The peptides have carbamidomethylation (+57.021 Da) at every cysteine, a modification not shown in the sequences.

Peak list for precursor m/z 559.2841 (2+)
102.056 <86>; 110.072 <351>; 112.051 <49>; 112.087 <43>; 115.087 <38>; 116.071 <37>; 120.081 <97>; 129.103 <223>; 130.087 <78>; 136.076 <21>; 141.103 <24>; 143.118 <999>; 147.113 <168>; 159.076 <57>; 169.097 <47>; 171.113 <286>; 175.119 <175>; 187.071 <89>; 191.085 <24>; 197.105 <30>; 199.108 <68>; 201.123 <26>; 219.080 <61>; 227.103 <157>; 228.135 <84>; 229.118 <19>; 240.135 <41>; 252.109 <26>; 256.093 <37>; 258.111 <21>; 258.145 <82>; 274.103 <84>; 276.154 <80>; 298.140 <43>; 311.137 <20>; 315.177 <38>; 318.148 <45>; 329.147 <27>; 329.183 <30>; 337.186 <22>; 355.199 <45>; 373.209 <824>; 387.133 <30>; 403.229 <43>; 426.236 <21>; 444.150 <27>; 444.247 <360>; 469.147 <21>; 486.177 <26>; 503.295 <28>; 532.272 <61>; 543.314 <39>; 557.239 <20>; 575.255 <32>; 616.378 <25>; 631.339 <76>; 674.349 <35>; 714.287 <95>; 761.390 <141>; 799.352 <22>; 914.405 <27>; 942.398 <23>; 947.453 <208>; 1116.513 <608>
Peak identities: y1 +K 147.113; y2 +E 276.154; y3 +P 373.209; y4 +A 444.247; y5 +V 543.314; y6 +M 674.349; y7 +S 761.390; y9 +GE 947.453; b2 +AV 171.113; b3 +G 228.135; b6 +ESM 575.255; y1-H2O 129.103; y1-NH3 130.087; y2-H2O 258.145; y3-H2O 355.199; y4-H2O 426.236; b6-H2O 557.239; a2 143.118; internal AP-CO 141.103; internal GE-CO 159.076; internal AP 169.097; internal GE 187.071; internal SM-CO 191.085; internal PE-CO 199.108; internal SM 219.080; internal PE 227.103; internal GES-H2O 256.093; internal GES 274.103; internal APE 298.140; internal SMV 318.148; imm. E 102.056
Candidates, best first:
  AVGESMVAPEK (very strong, 99%)
PTMs: none
Chemical formula: C47H80N12O17S
Mass error: +4.6 ppm
Explained intensity: 67%
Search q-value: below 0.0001
Order taken from the database: A1-V2

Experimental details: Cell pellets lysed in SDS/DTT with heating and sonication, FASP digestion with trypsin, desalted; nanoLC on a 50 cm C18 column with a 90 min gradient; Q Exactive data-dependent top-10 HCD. Proteolysis was carried out with trypsin. Source instrument: Q Exactive.